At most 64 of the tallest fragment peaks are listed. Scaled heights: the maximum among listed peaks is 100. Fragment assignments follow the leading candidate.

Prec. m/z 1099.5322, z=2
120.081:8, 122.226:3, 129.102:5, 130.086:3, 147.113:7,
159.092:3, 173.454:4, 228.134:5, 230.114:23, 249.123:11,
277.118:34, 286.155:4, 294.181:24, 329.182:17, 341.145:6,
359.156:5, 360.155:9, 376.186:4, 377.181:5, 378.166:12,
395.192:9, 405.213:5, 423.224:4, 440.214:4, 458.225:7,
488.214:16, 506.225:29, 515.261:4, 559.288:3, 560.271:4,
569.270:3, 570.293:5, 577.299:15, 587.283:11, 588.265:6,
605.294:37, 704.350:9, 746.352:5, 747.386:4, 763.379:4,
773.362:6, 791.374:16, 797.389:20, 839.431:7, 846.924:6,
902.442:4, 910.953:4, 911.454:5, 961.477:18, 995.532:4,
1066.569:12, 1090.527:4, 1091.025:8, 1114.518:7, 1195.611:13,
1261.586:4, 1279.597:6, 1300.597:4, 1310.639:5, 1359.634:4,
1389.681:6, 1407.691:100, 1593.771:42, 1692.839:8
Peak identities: 120.081 immonium F, 129.102 y1-H2O, 130.086 y1-NH3, 147.113 y1, 159.092 immonium W, 228.134 internal QV, 230.114 internal TQ, 249.123 a2, 277.118 b2, 286.155 internal VW, 294.181 y2, 329.182 internal TQV, 341.145 internal ETQ-H2O, 359.156 internal ETQ, 360.155 b3-H2O, 378.166 b3, 405.213 y3-H2O, 423.224 y3, 458.225 internal ETQV, 488.214 b4-H2O, 506.225 b4, 515.261 internal TQVW, 569.270 internal PDEAR, 570.293 y4, 577.299 a5, 587.283 b5-H2O, 588.265 b5-NH3, 605.294 b5, 704.350 y12++, 763.379 a6, 773.362 b6-H2O, 791.374 b6, 797.389 y13++, 839.431 y7, 846.924 y14++, 902.442 y15-NH3++, 910.953 y15++, 911.454 y15++ iso1, 961.477 y16++, 995.532 y8, 1066.569 y9, 1090.527 precursor-H2O++, 1091.025 precursor-NH3++, 1195.611 y10, 1310.639 y11, 1359.634 b11, 1389.681 y12-H2O, 1407.691 y12, 1593.771 y13, 1692.839 y14
Best match: FETQVWPDEARPTAFEFK 0.99
PTMs: none | Monoisotopic mass: 2197.0480 Da | Precursor error: +0.8 ppm | Share of listed intensity explained: 90% | Backbone bonds with an ion: 14 of 17 | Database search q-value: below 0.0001 | Stretches of unproven order: F1-E2, P12-A14

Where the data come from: The study's record names Sulfurospirillum multivorans and Sulfurospirillum cavolei NBRC 109482. The digest was prepared with trypsin. For these measurements the instrument was Orbitrap Fusion and fragmentation was done by HCD.